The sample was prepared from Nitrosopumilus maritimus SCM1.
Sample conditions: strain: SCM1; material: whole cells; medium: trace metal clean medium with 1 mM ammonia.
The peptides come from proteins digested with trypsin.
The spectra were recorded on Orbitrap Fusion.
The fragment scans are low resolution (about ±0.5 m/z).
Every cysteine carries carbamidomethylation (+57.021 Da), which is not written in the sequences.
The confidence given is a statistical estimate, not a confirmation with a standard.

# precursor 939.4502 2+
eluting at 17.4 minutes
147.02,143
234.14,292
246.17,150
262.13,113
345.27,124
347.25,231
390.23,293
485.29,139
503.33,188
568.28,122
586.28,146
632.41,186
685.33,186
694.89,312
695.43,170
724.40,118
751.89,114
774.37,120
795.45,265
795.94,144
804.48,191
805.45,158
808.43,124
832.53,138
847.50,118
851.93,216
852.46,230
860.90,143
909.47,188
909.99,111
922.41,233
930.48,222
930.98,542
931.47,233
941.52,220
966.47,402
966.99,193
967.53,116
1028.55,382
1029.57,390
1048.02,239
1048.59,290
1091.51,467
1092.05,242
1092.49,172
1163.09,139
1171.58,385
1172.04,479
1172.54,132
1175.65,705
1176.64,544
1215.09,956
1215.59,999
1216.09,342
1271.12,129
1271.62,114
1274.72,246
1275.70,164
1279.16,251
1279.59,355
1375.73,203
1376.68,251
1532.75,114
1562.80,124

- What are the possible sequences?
  - SAGTDATVFSHGDEGVTVK: 0.99

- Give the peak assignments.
  1175.65 [y11]; 1176.64 [y11 iso1]; 1028.55 [y10]; 1274.72 [y12]; 347.25 [y3]; 930.48 [precursor-H2O++]; 941.52 [y9]; 1375.73 [y13 or b14]; 804.48 [y8]; 503.33 [y5 or b6]; 909.47 [a10]; 632.41 [y6]; 685.33 [b8-H2O]; 1275.70 [y12 iso1]; 246.17 [y2]; 586.28 [b7-H2O]; 147.02 [y1]; 485.29 [b6-H2O]

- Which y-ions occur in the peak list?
  y1, y2, y3, y6, y8, y9, y10, y11 and y12.

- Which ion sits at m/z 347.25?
  m/z 347.25: y3, the last 3 residues (TVK), charge 1+.

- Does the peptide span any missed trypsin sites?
  Count: 0.